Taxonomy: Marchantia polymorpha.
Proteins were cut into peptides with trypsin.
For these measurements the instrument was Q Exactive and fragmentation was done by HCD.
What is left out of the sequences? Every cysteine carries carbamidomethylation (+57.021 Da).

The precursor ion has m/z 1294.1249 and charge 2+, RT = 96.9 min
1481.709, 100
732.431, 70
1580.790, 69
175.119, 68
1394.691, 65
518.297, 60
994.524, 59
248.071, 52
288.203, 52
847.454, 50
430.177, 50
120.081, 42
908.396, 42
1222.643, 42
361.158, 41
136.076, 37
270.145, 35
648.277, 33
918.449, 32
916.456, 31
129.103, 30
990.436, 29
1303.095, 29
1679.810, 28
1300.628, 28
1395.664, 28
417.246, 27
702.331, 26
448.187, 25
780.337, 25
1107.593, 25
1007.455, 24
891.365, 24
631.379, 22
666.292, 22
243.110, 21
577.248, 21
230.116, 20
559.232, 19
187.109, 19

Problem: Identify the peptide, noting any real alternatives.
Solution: SCLSFANQVVSGDDIFDTLTEIR (confidence 99%)

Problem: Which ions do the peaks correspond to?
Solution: Imm-F at 120.081 | y(1) at 175.119 | int VS at 187.109 | int NQ at 243.110 | b(2) at 248.071 | y(2) at 288.203 | b(3) at 361.158 | y(3) at 417.246 | b(4)-H2O at 430.177 | b(4) at 448.187 | y(4) at 518.297 | b(5)-H2O at 577.248 | y(5) at 631.379 | b(6)-H2O at 648.277 | b(6) at 666.292 | y(6) at 732.431 | b(7) at 780.337 | y(7) at 847.454 | b(8)-NH3 at 891.365 | b(8) at 908.396 | b(9)-NH3 at 990.436 | y(8) at 994.524 | b(9) at 1007.455 | y(9) at 1107.593 | y(10) at 1222.643 | y(12) at 1394.691 | y(13) at 1481.709 | y(14) at 1580.790

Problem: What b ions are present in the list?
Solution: b2, b3, b4, b6, b7, b8 and b9.